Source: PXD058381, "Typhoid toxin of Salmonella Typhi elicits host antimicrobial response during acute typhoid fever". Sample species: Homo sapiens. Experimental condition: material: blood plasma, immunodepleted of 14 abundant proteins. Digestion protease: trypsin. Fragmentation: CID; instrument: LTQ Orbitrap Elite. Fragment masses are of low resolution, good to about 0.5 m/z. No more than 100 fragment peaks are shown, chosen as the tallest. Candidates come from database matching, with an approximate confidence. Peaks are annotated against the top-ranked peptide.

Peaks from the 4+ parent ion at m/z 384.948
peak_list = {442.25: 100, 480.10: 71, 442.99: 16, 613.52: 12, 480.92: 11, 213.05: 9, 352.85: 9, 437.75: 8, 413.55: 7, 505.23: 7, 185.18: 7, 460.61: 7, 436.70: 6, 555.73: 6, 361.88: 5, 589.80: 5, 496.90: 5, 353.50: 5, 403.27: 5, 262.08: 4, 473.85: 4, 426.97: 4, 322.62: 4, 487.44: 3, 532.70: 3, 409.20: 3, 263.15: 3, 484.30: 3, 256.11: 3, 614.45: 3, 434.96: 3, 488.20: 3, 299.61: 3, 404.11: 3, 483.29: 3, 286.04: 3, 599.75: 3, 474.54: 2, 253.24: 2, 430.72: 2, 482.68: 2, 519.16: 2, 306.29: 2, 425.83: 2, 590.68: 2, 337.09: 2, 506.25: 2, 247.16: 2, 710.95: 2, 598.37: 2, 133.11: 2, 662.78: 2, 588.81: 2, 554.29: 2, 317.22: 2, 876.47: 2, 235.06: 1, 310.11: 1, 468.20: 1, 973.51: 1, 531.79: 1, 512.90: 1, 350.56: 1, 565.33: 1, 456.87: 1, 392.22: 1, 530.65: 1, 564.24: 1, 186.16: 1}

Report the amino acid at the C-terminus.
Lysine (K).

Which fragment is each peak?
y2 +DK 262.08; y4 +KD 505.23; y9++ 555.73; y10++ +D 613.52; y11+++ +V 442.25; y12+++ +L 480.10; b2 +VL 213.05; a2 185.18; y4 iso1 506.25

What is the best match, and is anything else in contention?
VLVDHFGYTKDDK
Match probability: 99%

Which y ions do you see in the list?
y2, y4, y9, y10, y11 and y12.

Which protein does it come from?
Apolipoprotein B-100 (APOB, P04114), residues 733 to 745.